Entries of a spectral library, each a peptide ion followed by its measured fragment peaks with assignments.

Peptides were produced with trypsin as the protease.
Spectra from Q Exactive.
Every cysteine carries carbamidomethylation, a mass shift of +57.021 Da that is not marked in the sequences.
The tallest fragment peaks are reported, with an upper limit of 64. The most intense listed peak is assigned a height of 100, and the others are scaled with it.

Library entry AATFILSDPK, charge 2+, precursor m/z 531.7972
- 101.071=9
- 115.087=16 = a2
- 120.081=37 = Imm-F
- 129.103=21 = y1-H2O
- 130.086=6 = y1-NH3
- 142.123=24
- 143.082=12 = b2
- 147.113=16 = y1
- 152.107=7
- 157.134=6
- 169.133=5
- 173.093=5
- 175.119=13
- 181.061=3
- 185.128=7
- 187.145=100
- 197.129=27
- 215.140=43
- 221.129=23
- 225.098=7
- 226.082=4
- 226.119=10 = b3-H2O
- 226.155=10 = y2-H2O
- 227.176=3
- 231.113=3
- 233.166=10
- 234.146=7
- 244.129=6 = b3
- 244.166=75 = y2
- 249.124=12
- 261.160=4
- 268.167=11
- 271.178=3
- 286.177=11
- 291.167=10
- 302.151=4
- 310.213=10
- 328.130=5
- 345.192=7
- 348.188=24
- 369.214=5
- 373.189=4 = b4-H2O
- 390.211=4
- 431.225=4
- 446.272=14
- 449.237=53
- 505.240=2
- 543.339=14
- 559.311=12 = y5
- 561.302=16
- 562.323=17
- 618.320=12
- 645.364=2
- 663.367=32
- 672.393=14 = y6
- 674.382=11
- 716.390=8
- 733.347=5
- 734.409=42
- 819.467=4 = y7
- 821.451=8
- 846.425=8
- 847.489=26
- 948.537=14
Posterior probability: 99%